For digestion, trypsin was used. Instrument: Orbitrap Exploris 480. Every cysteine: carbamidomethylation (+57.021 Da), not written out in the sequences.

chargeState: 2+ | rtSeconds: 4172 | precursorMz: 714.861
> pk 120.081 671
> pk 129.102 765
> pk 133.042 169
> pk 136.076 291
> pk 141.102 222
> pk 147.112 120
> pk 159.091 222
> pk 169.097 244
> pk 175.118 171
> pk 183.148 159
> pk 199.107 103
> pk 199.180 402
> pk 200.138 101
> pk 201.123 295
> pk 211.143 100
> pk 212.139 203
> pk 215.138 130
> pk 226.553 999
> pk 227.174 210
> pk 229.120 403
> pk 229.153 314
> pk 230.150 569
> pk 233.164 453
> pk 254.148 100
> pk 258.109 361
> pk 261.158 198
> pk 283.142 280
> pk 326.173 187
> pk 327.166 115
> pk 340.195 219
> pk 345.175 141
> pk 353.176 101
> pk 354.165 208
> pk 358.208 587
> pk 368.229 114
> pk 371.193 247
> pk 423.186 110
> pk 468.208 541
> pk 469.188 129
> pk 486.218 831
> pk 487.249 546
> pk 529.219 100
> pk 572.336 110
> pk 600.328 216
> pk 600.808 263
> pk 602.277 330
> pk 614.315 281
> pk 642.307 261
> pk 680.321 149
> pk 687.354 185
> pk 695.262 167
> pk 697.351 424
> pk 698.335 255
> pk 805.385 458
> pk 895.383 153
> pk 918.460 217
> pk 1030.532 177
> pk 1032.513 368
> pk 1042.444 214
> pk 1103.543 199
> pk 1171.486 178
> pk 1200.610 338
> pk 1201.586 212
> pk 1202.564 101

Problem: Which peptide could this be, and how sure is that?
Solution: VEPANICDIIER
Certainty: very high, 99%

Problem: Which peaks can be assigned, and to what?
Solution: 175.118 is y1; 805.385 is y6; 918.460 is y7; 1032.513 is y8; 1103.543 is y9; 1200.610 is y10; 600.808 is y10 2+; 229.120 is b2; 326.173 is b3; 201.123 is a2; 133.042 is imm. C(cam)

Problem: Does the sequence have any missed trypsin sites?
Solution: Missed sites: 0.

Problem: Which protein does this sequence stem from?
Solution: histidine kinase (Ferpe_0203, H9UA11), residues 313 to 324.

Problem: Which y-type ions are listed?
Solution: y1, y6, y7, y8, y9 and y10.

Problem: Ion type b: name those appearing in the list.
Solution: b2 and b3.